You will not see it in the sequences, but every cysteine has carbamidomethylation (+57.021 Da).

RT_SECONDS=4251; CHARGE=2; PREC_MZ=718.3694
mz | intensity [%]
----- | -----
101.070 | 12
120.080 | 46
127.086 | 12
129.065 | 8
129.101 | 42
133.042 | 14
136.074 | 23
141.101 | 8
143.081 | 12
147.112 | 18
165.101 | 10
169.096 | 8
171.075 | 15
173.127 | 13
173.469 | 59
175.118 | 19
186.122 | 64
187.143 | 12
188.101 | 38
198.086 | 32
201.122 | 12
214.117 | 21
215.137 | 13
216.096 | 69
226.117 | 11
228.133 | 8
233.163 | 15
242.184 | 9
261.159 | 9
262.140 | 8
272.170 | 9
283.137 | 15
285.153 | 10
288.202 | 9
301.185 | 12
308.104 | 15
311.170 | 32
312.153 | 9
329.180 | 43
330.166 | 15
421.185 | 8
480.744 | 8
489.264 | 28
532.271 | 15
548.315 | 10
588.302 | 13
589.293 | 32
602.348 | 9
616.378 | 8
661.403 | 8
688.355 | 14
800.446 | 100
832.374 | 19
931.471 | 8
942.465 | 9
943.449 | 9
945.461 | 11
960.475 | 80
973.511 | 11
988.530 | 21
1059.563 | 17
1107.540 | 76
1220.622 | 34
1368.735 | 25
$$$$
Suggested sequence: NTLFCPTINLDK
Chance of being right: 99%
Also possible: none found
Chemical formula: C63H102N16O20S
Calculated monoisotopic mass: 1434.7177 Da
Mass error: +4.6 ppm
Share of listed intensity explained: 58%
Bond coverage: 8 of 11
Interpreted peaks:
- y1, 147.112
- y2, 262.140
- y4, 489.264
- y5, 602.348
- y7, 800.446
- y8, 960.475
- y8²⁺, 480.744
- y9, 1107.540
- y10, 1220.622
- b2, 216.096
- b3, 329.180
- y1-H2O, 129.101
- y8-H2O, 942.465
- y8-NH3, 943.449
- b2-H2O, 198.086
- b3-H2O, 311.170
- b3-NH3, 312.153
- a2, 188.101
- a3, 301.185
- internal-TL-CO, 187.143
- internal-TL, 215.137
- internal-IN, 228.133
- internal-LF-CO, 233.163
- internal-LF, 261.159
- internal-FC, 308.104
- internal-LFC, 421.185
- immonium F, 120.080
- immonium C(cam), 133.042

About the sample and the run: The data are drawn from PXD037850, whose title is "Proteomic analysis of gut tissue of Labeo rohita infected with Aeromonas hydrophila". Sample origin: Labeo rohita. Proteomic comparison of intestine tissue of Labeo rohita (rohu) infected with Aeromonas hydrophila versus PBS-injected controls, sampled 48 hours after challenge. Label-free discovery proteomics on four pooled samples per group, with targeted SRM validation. The proteins had been digested by trypsin. MS2 spectra: HCD, acquired on Orbitrap Fusion.